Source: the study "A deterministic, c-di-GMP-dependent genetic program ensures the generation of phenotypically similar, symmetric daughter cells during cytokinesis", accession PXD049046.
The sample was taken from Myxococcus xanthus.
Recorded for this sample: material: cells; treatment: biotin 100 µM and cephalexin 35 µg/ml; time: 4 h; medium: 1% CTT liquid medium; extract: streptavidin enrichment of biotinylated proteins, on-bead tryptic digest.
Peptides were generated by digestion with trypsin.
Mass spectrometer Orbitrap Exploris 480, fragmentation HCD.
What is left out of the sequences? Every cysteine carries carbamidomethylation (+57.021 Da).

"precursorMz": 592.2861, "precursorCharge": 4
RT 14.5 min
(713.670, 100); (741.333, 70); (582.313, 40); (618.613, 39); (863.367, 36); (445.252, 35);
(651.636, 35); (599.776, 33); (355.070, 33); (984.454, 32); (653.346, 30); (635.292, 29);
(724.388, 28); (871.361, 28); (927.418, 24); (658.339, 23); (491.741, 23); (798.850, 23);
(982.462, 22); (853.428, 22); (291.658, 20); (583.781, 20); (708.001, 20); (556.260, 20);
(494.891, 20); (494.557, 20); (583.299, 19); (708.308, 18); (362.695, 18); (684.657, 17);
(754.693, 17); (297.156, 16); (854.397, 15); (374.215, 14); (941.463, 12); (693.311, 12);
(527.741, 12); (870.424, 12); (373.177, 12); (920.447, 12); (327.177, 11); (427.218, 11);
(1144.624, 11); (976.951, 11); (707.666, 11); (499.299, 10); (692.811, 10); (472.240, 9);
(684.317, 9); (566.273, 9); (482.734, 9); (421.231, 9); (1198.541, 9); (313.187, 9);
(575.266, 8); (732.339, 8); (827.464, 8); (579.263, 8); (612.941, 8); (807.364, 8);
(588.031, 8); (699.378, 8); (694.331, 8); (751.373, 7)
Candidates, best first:
1) NLSVVKEDPDASEEEAAHAQAR (99%)
Modifications: none
Chemical formula: C97H156N30O39
Monoisotopic mass: 2365.1146 Da
Share of listed intensity explained: 70%
Bonds covered: 20 of 21
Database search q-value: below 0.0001
Neutral mass: 2365.115 Da
Residues the ladder does not order: A21-R22
Peak identities:
713.67	y20(3+)
741.33	y14(2+)
582.31	y5
618.61	y17(3+)
863.37	y16(2+)
445.25	y4
651.64	y18(3+)
599.78	y11(2+)
653.35	y6
635.29	y12(2+)
724.39	y7
927.42	y17(2+)
491.74	y9(2+)
798.85	y15(2+)
982.46	y9
853.43	y8
291.66	y5(2+)
708.00	b20(3+) iso1
556.26	y10(2+)
494.89	y14(3+) iso1
494.56	y14(3+)
362.70	y7(2+)
684.66	y19(3+)
297.16	b3-18
374.22	y3
693.31	y13(2+) iso1
327.18	y6(2+)
427.22	y8(2+)
976.95	y18(2+)
707.67	b20(3+)
692.81	y13(2+)
472.24	internal-VKED
684.32	b13-17(2+)
482.73	y9-18(2+)
1198.54	y11
732.34	y14-18(2+)
588.03	p-17(4+)
751.37	y21(3+)